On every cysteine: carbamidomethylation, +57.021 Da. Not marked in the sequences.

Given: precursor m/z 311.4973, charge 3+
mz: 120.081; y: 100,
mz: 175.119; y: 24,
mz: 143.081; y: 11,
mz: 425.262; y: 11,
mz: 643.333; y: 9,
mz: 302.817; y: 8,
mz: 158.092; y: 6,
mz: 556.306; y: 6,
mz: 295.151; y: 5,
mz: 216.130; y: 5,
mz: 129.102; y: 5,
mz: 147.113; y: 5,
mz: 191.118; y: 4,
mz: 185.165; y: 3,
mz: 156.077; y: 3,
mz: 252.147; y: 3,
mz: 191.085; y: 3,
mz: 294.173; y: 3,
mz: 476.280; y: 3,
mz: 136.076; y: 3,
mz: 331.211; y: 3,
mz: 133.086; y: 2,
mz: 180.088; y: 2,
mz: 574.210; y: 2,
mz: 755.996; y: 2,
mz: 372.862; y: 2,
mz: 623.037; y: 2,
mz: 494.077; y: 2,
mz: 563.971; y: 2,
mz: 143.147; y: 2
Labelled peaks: 120.08 (immonium F); 175.12 (y1); 143.08 (int. AA); 425.26 (y3); 643.33 (y5); 158.09 (y1-NH3); 556.31 (y4); 295.15 (y2-NH3); 191.12 (a2)
Candidates:
* FAASMIHR, probable, 95%
Theoretical neutral mass: 931.4698 Da
Explained intensity: 73%
Cleavages seen: 4 of 7
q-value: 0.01
Protein's organism: Proteus mirabilis

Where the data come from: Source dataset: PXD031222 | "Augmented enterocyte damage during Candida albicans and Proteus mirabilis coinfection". The study covers Candida albicans and Proteus mirabilis HI4320. Experimental condition: strain: HI4320; medium: KBM cell culture medium; treatment: none (unconditioned medium); time: 5 h. The digesting enzyme was trypsin. Source instrument: Q Exactive HF.